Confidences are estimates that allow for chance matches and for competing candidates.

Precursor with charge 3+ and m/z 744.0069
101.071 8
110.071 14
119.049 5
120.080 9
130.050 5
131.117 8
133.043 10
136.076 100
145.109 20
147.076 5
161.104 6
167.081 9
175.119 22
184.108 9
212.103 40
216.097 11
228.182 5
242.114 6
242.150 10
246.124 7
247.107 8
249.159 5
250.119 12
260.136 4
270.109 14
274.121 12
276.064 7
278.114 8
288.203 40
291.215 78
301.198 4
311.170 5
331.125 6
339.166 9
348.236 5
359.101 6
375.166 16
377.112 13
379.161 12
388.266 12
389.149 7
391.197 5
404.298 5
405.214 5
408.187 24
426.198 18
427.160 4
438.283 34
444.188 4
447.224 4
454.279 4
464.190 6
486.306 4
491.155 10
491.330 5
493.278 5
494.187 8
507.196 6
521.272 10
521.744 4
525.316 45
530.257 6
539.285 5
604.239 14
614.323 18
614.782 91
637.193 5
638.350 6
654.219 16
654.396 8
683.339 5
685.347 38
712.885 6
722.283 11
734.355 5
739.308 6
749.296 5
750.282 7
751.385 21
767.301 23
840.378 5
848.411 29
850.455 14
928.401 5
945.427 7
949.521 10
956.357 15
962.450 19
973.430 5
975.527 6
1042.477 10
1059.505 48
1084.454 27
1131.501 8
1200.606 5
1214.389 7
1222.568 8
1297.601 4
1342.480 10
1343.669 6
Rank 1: IC[Carbamidomethyl]DTNYIQYPNYC[Carbamidomethyl]SFK[iTRAQ4plex] [almost certain, 99%]
PTMs: carbamidomethylation on C2, carbamidomethylation on C13 and an iTRAQ 4-plex tag on K16; Formula: C97[13C]3H144N23[15N]O30S2; Precursor error: -0.2 ppm; Measured neutral mass: 2228.999 Da
Interpreted peaks:
101.071  imm(Q)
120.080  imm(F)
133.043  imm(C(cam))
136.076  imm(Y)
145.109  whole tag
246.124  a2
274.121  b2
291.215  y1
331.125  internal DTN
359.101  internal C[Carbamidomethyl]DT-H2O
375.166  internal YPN
377.112  internal C[Carbamidomethyl]DT
379.161  internal TNY
389.149  b3
391.197  internal NYI
405.214  internal YIQ
438.283  y2
491.155  internal C[Carbamidomethyl]DTN
494.187  internal DTNY
521.744  y7-NH3²⁺
525.316  y3
530.257  y7²⁺
604.239  b5
685.347  y4
739.308  a6
749.296  b6-H2O
750.282  b6-NH3
767.301  b6
848.411  y5
945.427  y6-NH3
962.450  y6
1042.477  y7-NH3
1059.505  y7
1222.568  y8

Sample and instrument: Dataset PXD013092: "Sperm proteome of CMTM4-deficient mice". The specimen is from Mus musculus. The peptides result from digestion with trypsin. Instrument: Q Exactive.